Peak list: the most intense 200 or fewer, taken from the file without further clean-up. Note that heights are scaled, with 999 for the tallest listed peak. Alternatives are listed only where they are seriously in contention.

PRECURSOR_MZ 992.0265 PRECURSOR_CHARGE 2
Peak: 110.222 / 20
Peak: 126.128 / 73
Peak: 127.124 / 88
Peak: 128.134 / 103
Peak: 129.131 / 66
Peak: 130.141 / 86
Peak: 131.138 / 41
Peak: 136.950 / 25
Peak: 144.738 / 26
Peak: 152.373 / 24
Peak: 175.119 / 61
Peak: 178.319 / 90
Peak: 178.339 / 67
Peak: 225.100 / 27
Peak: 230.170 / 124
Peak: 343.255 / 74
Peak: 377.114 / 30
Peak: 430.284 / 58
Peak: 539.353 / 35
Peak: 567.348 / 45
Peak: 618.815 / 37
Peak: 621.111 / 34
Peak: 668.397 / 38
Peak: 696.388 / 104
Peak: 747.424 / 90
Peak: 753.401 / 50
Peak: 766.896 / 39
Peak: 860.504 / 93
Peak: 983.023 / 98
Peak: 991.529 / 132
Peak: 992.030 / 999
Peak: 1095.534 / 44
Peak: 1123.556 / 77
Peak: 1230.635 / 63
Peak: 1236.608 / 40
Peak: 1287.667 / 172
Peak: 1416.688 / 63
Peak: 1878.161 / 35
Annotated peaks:
175.119  y1 +R
747.424  y7
860.504  y8 +L
1230.635  y12
1287.667  y13 +G
1416.688  y14 +E
343.255  b1 +[TMT6plex]-L
430.284  b2 +S
567.348  b3 +H
696.388  b4 +E
753.401  b5 +G
1123.556  b9
618.815  b10^2 +L
766.896  b14^2
539.353  a3
668.397  a4
983.023  prec-H2O^2
992.030  prec^2
225.100  int SH
230.170  intact tag
126.128  reporter ion
127.124  reporter ion
128.134  reporter ion
129.131  reporter ion
130.141  reporter ion
131.138  reporter ion
Likeliest peptide: [TMT6plex]-LSHEGPGSELPAGALYR
Est. probability: 99%
Molecular formula: C85[13C]4H140N23[15N]O27 | Theoretical neutral mass: 1982.0424 Da | Matched intensity: 83% | Cleavages seen: 9 of 16 | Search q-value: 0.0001 | Organism: Homo sapiens

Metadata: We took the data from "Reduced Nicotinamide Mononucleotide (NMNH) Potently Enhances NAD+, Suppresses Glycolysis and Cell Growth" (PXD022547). In terms of species, the sample is from Homo sapiens. Conditions of this sample: material: cultured cells. For digestion, trypsin was used. Tandem mass spectra were obtained on Orbitrap Fusion Lumos by means of HCD fragmentation.